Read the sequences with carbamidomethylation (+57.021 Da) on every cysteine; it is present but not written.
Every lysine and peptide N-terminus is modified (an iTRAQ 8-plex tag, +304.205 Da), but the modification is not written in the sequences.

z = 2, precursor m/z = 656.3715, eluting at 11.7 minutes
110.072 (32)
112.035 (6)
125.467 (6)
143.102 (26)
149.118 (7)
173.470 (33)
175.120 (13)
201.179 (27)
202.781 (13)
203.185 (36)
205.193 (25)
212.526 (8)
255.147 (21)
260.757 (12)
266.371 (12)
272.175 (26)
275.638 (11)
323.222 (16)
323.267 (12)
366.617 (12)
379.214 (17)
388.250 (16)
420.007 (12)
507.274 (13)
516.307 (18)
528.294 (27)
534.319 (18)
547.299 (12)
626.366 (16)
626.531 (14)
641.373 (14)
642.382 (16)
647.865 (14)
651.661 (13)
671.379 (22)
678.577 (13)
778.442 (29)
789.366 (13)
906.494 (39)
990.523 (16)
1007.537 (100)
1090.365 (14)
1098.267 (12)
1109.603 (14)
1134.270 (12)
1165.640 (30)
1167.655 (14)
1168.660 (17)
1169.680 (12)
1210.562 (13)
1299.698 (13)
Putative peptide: TQHIQQPR, near certain, 99%
PTMs: only the fixed ones; Monoisotopic mass: 1310.7362 Da; Precursor mass error: -5.9 ppm; Intensity explained: 29%; Residues whose order the peaks leave open: none
Annotated peaks: 110.072 [imm. H]; 175.120 [y1]; 255.147 [y2-NH3]; 272.175 [y2]; 516.307 [b2-H2O]; 528.294 [y4]; 534.319 [b2]; 641.373 [y5]; 647.865 [precursor-NH3++]; 671.379 [b3]; 778.442 [y6]; 906.494 [y7]

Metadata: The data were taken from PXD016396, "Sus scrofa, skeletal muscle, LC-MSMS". Organism of origin: Sus scrofa domesticus. Sample details: run type: fraction series; strain: Duroc x Landrace x Large White crossbred; material: longissimus dorsi skeletal muscle; multiplexed diets: control (1.31% lysine), lysine deficiency (0.83% lysine), lysine rescue, pooled reference; fraction: 14. enzyme=trypsin. Tandem mass spectra were obtained on Orbitrap Fusion by means of HCD fragmentation.